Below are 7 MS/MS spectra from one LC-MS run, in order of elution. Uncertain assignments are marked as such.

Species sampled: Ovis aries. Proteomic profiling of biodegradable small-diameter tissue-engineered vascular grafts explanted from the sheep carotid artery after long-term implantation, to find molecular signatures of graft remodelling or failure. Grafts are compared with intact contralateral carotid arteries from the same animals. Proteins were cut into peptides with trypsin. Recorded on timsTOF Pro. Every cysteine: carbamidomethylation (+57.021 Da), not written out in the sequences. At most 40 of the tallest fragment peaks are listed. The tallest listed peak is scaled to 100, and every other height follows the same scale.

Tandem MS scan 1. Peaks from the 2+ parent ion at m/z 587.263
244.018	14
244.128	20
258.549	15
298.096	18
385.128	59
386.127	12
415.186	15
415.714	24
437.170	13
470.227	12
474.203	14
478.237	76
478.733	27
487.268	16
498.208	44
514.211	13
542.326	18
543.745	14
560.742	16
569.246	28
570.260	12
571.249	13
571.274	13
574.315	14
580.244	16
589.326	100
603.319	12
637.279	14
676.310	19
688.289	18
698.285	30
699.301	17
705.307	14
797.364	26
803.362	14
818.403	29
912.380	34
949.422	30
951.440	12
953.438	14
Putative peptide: SHCIAEVDKD (prob. 0.99)
Modifications: only the fixed ones | Theoretical neutral mass: 1172.5132 Da | Intensity explained: 33% | Bonds covered: 8 of 9
Identified fragments: 244.128 = y2-H2O, 385.128 = b3, 498.208 = b4, 543.745 = y9++, 569.246 = b5, 676.310 = y6, 698.285 = b6, 797.364 = b7, 912.380 = b8, 949.422 = y8

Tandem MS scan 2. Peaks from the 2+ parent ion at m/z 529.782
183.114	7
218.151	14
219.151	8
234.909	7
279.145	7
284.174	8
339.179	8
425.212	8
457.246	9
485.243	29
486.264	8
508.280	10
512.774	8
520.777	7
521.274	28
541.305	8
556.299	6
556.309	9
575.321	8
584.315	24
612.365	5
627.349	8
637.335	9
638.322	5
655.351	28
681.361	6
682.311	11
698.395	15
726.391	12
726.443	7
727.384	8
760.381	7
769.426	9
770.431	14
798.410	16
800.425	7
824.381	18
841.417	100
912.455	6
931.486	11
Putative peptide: [+43.0058]-VRGEVAADAK (prob. 0.85); something else (prob. 0.15)
Modifications: carbamylation on the N-terminus | Theoretical neutral mass: 1057.5516 Da | Intensity explained: 63% | Bonds covered: 7 of 9
Identified fragments: 218.151 = y2, 339.179 = b3-NH3, 457.246 = y5-H2O, 485.243 = b4, 520.777 = precursor-H2O++, 521.274 = precursor-NH3++, 556.309 = y6-H2O, 584.315 = b5, 637.335 = b6-H2O, 638.322 = b6-NH3, 655.351 = b6, 698.395 = a7, 726.391 = b7, 760.381 = y8, 824.381 = b8-NH3, 841.417 = b8, 912.455 = b9

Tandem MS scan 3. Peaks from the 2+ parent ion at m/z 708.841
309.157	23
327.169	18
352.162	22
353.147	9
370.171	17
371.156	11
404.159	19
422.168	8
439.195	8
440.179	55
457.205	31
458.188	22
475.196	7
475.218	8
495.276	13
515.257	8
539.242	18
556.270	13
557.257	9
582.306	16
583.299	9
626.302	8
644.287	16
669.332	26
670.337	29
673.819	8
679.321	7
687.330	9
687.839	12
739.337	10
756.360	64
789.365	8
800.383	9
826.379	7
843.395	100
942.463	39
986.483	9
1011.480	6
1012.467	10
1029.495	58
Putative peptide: VNEAFDLMYQGK via the M+2 peak (prob. 0.25); QGTQYTFSSIER (prob. 0.05); something else (prob. 0.70)
Identified fragments, taking the likeliest candidate: 626.302 = y5, 789.365 = b7

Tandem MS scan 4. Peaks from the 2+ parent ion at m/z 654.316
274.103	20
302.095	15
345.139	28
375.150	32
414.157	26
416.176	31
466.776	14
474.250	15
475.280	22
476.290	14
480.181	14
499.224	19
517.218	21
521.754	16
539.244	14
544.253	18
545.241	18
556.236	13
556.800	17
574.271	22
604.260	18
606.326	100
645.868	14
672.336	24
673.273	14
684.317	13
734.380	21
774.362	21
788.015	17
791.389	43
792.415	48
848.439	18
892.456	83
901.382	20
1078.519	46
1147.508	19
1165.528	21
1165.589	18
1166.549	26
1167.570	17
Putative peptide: [+43.0058]-VSDATGQMNLTK (prob. 0.90)
Modifications: carbamylation on the N-terminus | Theoretical neutral mass: 1306.6187 Da | Intensity explained: 46% | Bonds covered: 7 of 11
Identified fragments: 274.103 = int(SDA), 345.139 = b3, 375.150 = int(SDAT), 416.176 = b4, 475.280 = y4, 499.224 = b5-H2O, 517.218 = b5, 556.236 = b6-H2O, 574.271 = y11-H2O++, 606.326 = y5, 734.380 = y6, 892.456 = y8, 1078.519 = y10

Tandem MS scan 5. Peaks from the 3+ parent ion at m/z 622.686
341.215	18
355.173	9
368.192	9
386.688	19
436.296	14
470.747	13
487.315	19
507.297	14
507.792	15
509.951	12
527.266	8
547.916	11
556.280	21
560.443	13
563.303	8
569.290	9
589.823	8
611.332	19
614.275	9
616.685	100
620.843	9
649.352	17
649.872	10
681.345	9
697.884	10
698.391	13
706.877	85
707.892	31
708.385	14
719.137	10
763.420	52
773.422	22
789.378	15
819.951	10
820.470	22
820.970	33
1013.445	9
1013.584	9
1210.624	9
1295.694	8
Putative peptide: QVLLN[+0.9840]GVQPSRADALVGK (prob. 0.90)
Modifications: deamidation on N5 | Theoretical neutral mass: 1865.0371 Da | Intensity explained: 56% | Bonds covered: 7 of 17
Identified fragments: 341.215 = b3, 436.296 = b4-H2O, 487.315 = y5, 507.297 = y10++, 616.685 = precursor-H2O+++, 620.843 = y12++, 649.352 = y13++, 681.345 = b13-H2O++, 697.884 = y14-H2O++, 698.391 = y14-H2O++ isotope, 706.877 = y14++, 708.385 = b7-NH3, 763.420 = y15++, 773.422 = b15-H2O++, 819.951 = y16++, 1013.584 = y10

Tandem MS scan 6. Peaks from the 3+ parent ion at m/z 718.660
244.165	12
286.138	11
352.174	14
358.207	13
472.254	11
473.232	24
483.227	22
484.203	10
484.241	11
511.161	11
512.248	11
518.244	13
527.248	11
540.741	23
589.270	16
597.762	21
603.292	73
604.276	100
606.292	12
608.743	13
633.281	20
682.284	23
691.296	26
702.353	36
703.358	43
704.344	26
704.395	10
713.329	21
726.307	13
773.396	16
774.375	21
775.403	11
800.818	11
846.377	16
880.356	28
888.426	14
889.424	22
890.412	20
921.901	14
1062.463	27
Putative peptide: FFEHFGDLSNADAVMNNPK via the M+1 peak (prob. 0.85); something else (prob. 0.15)
Modifications: none | Theoretical neutral mass: 2151.9684 Da | Intensity explained: 48% | Bonds covered: 10 of 18
Identified fragments: 244.165 = y2, 286.138 = int(GDL), 358.207 = y3, 472.254 = y4, 540.741 = b9++, 597.762 = b10++, 603.292 = y5, 633.281 = b11++, 682.284 = b12-NH3++, 702.353 = y6, 703.358 = y6 isotope, 726.307 = b13++, 773.396 = y7, 880.356 = b7, 888.426 = y8, 889.424 = y8 isotope, 1062.463 = b9-H2O

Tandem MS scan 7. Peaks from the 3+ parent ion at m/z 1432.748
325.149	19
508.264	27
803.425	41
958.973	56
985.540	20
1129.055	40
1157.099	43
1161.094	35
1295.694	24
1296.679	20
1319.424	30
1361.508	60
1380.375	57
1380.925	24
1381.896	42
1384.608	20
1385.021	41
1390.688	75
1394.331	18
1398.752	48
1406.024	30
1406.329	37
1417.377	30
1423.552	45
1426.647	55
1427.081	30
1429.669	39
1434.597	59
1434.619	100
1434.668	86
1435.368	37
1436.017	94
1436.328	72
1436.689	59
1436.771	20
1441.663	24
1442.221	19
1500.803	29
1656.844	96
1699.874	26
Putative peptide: SAPSVTLFPPSKEELDTNKATVVCLISDFYPGSVNVVWK via the M+1 peak (prob. 0.60); something else (prob. 0.40)
Identified fragments: 325.149 = b4-H2O, 803.425 = b8, 985.540 = y9, 1157.099 = b22++, 1295.694 = y11